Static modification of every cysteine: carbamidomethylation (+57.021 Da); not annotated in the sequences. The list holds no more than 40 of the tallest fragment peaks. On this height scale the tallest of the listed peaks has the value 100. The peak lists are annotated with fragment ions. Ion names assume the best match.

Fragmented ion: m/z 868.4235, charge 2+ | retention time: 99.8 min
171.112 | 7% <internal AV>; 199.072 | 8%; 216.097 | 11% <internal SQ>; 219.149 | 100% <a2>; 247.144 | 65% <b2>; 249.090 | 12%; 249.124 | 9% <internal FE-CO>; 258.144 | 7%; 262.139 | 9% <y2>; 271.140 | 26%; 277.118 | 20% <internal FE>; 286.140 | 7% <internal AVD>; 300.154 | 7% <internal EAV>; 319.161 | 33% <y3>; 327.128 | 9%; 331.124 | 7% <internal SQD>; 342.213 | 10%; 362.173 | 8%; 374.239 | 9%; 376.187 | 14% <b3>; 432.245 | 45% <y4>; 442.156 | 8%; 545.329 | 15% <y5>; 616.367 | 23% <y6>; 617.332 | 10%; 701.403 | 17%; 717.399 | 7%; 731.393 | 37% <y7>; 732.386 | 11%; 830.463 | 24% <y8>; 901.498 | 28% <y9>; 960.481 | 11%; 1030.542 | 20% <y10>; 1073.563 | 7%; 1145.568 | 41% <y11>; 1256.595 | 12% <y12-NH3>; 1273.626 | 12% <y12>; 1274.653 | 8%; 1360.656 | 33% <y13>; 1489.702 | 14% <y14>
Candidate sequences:
1. VFESQDEAVDAILGDK - 99%
Theoretical neutral mass: 1734.8312 Da
Precursor mass error: +0.7 ppm
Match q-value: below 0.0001
Protein: Dihydroxy-acid dehydratase (ilvD, Q1LEH9)
Location: 457-472
Species: Cupriavidus metallidurans
Order not fixed by the main ion series: V1-F2, D15-K16

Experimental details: Source organism: Cupriavidus metallidurans CH34. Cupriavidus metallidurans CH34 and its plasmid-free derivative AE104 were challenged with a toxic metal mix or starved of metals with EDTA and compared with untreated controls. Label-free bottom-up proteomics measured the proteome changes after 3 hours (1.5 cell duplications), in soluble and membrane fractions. Sample conditions: medium: Tris-buffered mineral salt medium with sodium gluconate. The proteins had been digested by trypsin. MS instrument: Orbitrap Exploris 480 | fragmentation: HCD.